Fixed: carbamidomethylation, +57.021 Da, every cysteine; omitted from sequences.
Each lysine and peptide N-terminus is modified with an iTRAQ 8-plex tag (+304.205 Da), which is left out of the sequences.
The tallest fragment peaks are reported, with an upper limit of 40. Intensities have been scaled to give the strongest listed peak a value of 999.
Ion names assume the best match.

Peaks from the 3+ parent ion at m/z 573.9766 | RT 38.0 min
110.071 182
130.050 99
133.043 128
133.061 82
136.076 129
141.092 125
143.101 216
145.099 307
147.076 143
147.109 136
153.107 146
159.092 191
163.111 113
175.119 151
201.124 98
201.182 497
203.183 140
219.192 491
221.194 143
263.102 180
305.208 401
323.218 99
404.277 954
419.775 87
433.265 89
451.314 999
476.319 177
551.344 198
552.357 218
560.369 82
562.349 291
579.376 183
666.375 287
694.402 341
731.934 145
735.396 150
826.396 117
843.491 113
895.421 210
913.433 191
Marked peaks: y1 +K = 451.314 | y2 +Q = 579.376 | y3 +D = 694.402 | b1 +V = 404.277 | b2 +F = 551.344 | b3 +D = 666.375 | b4 +C = 826.396 | b5 +S = 913.433 | y2-NH3 = 562.349 | b5-H2O = 895.421 | int FD = 263.102 | C(cam) immonium = 133.043 | intact tag = 305.208
Best hit: VFDCSLDQK
Estimated probability: 99%
Not ruled out: none found
Molecular formula: C61[13C]14H122N18[15N]2O23S | Theoretical neutral mass: 1718.9123 Da | Intensity explained: 50% | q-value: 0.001 | Order not shown by the fragments: none

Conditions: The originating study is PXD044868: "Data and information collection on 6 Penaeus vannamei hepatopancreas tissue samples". Organism of origin: Penaeus vannamei. Conditions of this sample: material: hepatopancreas; treatment: white spot syndrome virus infection; time: 12 h post infection. The protease here was trypsin. Spectra from Q Exactive HF.